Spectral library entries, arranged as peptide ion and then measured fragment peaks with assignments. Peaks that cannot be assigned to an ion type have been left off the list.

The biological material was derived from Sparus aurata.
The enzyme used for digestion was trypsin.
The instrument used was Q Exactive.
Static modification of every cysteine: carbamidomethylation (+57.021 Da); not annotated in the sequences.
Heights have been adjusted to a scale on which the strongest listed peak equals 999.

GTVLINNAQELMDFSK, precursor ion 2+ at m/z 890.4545
240.134: 999 <b3-H2O> / 258.144: 440 <b3> / 1296.583: 392 <y11> /
371.228: 345 <b4> / 496.239: 310 <y4> / 343.233: 288 <a4> /
1409.658: 258 <y12> / 740.364: 238 <y6> / 1068.501: 221 <y9> /
130.086: 195 <y1-NH3> / 869.406: 183 <y7> / 381.213: 179 <y3> /
234.144: 175 <y2> / 353.218: 139 <b4-H2O>
Estimated confidence: 99%